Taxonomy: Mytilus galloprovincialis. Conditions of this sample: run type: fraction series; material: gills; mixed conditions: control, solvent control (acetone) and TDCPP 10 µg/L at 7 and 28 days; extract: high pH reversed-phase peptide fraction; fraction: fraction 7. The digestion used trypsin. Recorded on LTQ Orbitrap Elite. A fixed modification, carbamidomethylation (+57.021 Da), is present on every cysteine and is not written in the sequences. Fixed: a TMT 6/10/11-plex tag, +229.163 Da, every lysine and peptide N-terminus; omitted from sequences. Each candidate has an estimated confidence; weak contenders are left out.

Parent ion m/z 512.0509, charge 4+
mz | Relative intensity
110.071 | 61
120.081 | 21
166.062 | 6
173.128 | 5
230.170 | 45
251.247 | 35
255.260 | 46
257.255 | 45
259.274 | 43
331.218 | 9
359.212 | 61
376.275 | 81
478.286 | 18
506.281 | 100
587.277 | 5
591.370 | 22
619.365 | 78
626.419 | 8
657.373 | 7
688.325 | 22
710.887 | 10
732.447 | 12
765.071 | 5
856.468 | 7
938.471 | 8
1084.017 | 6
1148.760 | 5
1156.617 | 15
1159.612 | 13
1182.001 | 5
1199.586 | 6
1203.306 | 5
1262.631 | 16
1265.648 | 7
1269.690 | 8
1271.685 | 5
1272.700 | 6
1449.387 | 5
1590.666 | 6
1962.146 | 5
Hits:
- EFLITSIRDDIHK (high)
Modified residues: only the fixed ones | Error: +1.1 ppm | Explained intensity: 61% | Bonds covered: 7 of 12 | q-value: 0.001 | Protein match: Afadin (MGAL_10B075849, A0A8B6HJJ4) | Taxon: Mytilus galloprovincialis | Observed mass: 2044.174 Da | Residues whose order the peaks leave open: T5-R8, I11-H12
Ions assigned:
110.071,immonium H
120.081,immonium F
230.170,whole tag
331.218,a1
359.212,b1
376.275,y1
478.286,a2
506.281,b2
591.370,a3
619.365,b3
626.419,y3
657.373,y9²⁺
732.447,b4
856.468,y5